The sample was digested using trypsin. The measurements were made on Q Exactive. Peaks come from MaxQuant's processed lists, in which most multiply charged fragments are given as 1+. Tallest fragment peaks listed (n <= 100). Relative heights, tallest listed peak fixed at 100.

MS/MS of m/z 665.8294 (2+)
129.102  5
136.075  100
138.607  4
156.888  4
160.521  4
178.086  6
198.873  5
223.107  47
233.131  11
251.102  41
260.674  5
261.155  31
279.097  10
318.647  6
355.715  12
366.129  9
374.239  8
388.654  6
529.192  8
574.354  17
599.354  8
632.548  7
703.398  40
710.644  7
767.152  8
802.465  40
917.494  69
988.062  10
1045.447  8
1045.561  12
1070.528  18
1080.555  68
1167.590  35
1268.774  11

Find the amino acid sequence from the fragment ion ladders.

Precursor m/z = 665.8294, charge = 2+, neutral mass = 1329.644 Da.

y series, C-terminal end first, starting from the mass of water plus a proton (19.018):
y2 261.155: +242.137 = a gap that may be E + L/I, or K + N (this step gives no order)
y3 374.239: +113.084 = L/I
y5 574.354: +200.115 = a gap that may be L/I + S, or T + V (this step gives no order)
y6 703.398: +129.044 = E
y7 802.465: +99.067 = V
y8 917.494: +115.029 = D
y9 1080.555: +163.061 = Y
y10 1167.590: +87.035 = S
Between the last y ion and the whole peptide (MH+): 163.06 = Y

b-ion ladder, read starting at the N-terminus, from a single proton (1.007):
b2 251.102: +250.095 = a gap that may be C + F, or S + Y (this step gives no order)
b4 529.192: +278.090 = a gap that may be D + Y, or F + M, or M + M(+15.99) (this step gives no order)

Reading, N- to C-terminus: YSYDVE<200.115>L<242.137> (unresolved stretches are given as masses). L is written for L/I.

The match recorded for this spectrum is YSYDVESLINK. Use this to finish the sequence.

200.115 Da is SL, whose residues add up to 200.116.
242.137 Da is NK, whose residues add up to 242.138.
The peptide's calculated mass is 1329.645 Da.

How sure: confident
Peak annotations:
- 136.08: imm. Y
- 917.49: y8
- 1080.56: y9
- 223.11: a2
- 251.10: b2
- 802.47: y7
- 703.40: y6
- 1167.59: y10
- 261.16: y2
- 574.35: y5
- 279.10: int. YD
- 366.13: int. SYD
- 529.19: b4
- 374.24: y3
- 129.10: y1-H2O